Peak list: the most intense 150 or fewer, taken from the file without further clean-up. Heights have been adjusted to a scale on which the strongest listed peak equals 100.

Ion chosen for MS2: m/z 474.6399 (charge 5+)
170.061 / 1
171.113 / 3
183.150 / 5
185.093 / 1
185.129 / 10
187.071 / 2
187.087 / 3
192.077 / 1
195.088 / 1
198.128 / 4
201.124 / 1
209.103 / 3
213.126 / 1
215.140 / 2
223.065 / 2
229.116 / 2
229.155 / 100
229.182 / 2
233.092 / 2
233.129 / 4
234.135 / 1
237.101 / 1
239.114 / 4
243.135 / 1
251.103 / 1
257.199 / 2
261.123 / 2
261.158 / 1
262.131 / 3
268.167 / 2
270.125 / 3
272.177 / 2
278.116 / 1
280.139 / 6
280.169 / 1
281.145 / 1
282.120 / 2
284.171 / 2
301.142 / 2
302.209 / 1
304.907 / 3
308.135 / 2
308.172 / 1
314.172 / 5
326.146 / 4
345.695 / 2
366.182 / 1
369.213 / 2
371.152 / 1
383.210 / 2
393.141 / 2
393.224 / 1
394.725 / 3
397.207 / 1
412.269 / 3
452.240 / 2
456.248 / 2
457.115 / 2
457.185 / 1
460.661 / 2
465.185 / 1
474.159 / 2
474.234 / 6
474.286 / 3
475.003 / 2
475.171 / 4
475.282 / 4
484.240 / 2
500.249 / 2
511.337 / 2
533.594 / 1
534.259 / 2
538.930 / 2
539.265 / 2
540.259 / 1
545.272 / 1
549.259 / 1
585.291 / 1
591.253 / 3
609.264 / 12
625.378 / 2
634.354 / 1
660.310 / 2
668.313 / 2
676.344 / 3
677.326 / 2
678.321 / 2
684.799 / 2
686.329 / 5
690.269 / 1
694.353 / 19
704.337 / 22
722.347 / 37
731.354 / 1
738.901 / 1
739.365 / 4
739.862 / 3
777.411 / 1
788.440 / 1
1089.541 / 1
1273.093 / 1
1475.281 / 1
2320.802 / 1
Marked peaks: 185.129 [b2], 314.172 [b3], 739.365 [y12^2], 198.128 [y3-NH3^2], 739.862 [y12^2+i], 412.269 [y3], 394.725 [y6^2], 625.378 [y5], 452.240 [y7^2], 511.337 [y4], 500.249 [b4], 539.265 [y13^3+i], 284.171 [y2], 538.930 [y13^3], 1089.541 [y9], 788.440 [y6], 545.272 [y9^2]
Best match: ALEWIAAHPYQGEDYNVKKH [strong, 90%]
Formula: C109H157N29O31
Share of listed intensity explained: 12%
Cleavages seen: 12 of 19
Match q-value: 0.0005
Organism: Hermetia illucens
Observed mass: 2368.163 Da
Stretches of unproven order: A1-L2, I5-A7, P9-Q11, G12-E13, K19-H20

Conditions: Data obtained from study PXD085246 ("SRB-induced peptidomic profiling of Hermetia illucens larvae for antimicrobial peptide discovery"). The sample is from Hermetia illucens. Sample details: material: whole larvae; time: fifth-instar larvae, 24 h after challenge; treatment: untreated control; extract: 8 M urea lysate, ultrafiltration filtrate (peptides). A protease was not used on the sample before the peptides were measured. Instrument: Q Exactive HF-X; fragmentation: HCD.